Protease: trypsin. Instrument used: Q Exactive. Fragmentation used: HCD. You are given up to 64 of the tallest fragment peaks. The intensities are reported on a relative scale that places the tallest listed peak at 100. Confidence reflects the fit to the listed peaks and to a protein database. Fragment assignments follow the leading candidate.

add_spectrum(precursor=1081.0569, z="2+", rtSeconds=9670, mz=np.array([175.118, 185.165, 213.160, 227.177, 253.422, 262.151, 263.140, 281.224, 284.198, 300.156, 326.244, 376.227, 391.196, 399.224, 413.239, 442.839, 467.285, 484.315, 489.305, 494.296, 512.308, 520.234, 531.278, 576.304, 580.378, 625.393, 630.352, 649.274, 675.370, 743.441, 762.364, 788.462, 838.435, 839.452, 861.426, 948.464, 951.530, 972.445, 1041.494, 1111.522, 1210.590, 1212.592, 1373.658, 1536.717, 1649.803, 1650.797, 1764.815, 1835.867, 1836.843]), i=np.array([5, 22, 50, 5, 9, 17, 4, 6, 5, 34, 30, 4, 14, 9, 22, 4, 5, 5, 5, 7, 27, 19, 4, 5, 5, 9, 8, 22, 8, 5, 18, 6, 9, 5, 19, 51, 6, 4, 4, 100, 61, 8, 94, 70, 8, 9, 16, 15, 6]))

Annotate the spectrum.
175.118 y1+ +R | 262.151 y2+ +S | 391.196 y3+ +E | 520.234 y4+ +E | 649.274 y5+ +E | 762.364 y6+ +L | 861.426 y7+ +V | 948.464 y8+ +S | 1111.522 y9+ +Y | 1210.590 y10+ +V | 1373.658 y11+ +Y | 1536.717 y12+ +Y | 1649.803 y13+ +L | 1764.815 y14+ +D | 1835.867 y15+ +A | 213.160 b2+ +VL | 326.244 b3+ +L | 512.308 b5+ +AD | 625.393 b6+ +L | 788.462 b7+ +Y | 951.530 b8+ +Y | 494.296 b5-H2O+ | 185.165 a2+ | 484.315 a5+ | 227.177 int. LL | 263.140 int. YV | 300.156 int. LAD | 413.239 int. LLAD | 1650.797 y13+ 13C

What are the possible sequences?
VLLADLYYVYSVLEEESR (0.99)

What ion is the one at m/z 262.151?
The signal at m/z 262.151 corresponds to y2+, namely the last 2 residues (SR), charge 1+.

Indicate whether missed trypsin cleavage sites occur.
Zero.

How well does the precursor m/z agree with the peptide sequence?
+0.1 ppm, based on a calculated m/z of 1081.0568.